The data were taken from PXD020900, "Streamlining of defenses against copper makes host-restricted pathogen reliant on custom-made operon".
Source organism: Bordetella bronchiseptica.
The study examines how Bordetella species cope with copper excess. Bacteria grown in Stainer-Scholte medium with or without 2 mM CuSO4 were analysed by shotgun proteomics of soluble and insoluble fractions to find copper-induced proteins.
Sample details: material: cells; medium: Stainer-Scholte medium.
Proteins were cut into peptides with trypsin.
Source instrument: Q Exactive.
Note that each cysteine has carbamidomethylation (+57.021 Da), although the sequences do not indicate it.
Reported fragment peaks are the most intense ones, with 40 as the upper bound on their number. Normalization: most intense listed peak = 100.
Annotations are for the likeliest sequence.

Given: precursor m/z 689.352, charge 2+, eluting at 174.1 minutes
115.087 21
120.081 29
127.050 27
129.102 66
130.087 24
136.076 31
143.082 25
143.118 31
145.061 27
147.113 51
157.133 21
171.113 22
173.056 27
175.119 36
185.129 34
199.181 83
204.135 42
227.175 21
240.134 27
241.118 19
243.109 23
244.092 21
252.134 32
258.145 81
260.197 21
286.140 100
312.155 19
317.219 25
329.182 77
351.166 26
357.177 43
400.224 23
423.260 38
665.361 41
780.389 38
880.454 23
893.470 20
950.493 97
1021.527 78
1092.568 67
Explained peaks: 115.087 -> int AA-CO; 129.102 -> y1-H2O; 130.087 -> y1-NH3; 136.076 -> imm(Y); 143.082 -> int AA; 143.118 -> int GI-CO; 145.061 -> a2; 147.113 -> y1; 157.133 -> int IA-CO; 171.113 -> int GI; 173.056 -> b2; 185.129 -> int IA; 243.109 -> int NQ; 258.145 -> a3; 260.197 -> y2; 286.140 -> b3; 329.182 -> a4; 357.177 -> b4; 423.260 -> y3; 665.361 -> y5; 780.389 -> y6; 893.470 -> y7; 950.493 -> y8; 1021.527 -> y9; 1092.568 -> y10
Candidates, best first:
1) DGIAAGLDNQYLK: confident
Calculated mass: 1376.6936 Da | Explained intensity: 71% | Bonds covered: 10 of 12 | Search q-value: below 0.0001 | Source protein: Azurin (BB3856, P0A321) | Position in protein: 83-95 | Observed mass: 1376.689 Da